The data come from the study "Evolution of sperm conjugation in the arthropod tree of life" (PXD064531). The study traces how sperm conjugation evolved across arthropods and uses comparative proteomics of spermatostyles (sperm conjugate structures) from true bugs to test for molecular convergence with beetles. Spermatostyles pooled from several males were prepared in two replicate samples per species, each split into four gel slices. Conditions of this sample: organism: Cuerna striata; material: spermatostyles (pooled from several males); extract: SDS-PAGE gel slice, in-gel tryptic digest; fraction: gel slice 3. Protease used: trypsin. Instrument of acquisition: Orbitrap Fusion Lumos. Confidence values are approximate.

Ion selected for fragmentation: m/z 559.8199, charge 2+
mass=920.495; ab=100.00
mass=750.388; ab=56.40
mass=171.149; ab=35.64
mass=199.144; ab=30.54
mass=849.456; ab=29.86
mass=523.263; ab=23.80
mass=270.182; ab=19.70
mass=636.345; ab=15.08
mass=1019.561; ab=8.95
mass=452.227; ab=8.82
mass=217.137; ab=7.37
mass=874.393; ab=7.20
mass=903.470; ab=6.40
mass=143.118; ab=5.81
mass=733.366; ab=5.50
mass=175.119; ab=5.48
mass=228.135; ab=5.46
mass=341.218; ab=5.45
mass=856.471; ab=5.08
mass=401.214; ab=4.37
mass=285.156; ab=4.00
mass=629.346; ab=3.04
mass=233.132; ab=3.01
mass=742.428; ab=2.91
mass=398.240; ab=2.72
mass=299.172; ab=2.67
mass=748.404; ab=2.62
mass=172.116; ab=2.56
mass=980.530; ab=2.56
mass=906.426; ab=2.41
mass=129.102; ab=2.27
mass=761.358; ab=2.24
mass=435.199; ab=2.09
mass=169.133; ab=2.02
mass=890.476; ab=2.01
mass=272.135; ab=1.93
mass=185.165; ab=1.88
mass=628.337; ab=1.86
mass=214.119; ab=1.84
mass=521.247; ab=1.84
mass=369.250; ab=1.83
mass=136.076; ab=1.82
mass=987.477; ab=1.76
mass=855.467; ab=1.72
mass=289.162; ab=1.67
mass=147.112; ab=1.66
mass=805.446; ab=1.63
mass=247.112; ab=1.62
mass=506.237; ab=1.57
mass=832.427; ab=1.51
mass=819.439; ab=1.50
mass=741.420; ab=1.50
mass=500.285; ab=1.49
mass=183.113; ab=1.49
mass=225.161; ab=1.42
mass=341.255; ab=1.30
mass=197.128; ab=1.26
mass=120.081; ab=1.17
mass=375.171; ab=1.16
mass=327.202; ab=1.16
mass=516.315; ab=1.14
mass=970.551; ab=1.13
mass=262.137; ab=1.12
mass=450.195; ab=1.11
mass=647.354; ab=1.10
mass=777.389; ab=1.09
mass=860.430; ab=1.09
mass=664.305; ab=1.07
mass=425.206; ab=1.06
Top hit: VVAVNLAYNR (confident)
Elemental formula: C50H83N15O14; Bonds covered: 9 of 9; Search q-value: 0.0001; Order taken from the database: none
Matched peaks: {"y1+": 175.119, "y2+": 289.162, "y3+": 452.227, "y4+": 523.263, "y5+": 636.345, "y6+": 750.388, "y7+": 849.456, "y8+": 920.495, "y9+": 1019.561, "b2+": 199.144, "b3+": 270.182, "b4+": 369.250, "y2-NH3+": 272.135, "y3-NH3+": 435.199, "y4-NH3+": 506.237, "y6-NH3+": 733.366, "y7-NH3+": 832.427, "y8-NH3+": 903.470, "a2+": 171.149, "a4+": 341.255, "int VN": 214.119, "int AVN": 285.156, "int VNL": 327.202, "int AVNL": 398.240, "Y immonium": 136.076}
Looks chimeric with: LNAATMLGQAK (2+), giving y1+ 147.112, b2+ 228.135, b3+ 299.172, y5+ 516.315, y6+ 647.354, y7+ 748.404, y8+ 819.439, y9+ 890.476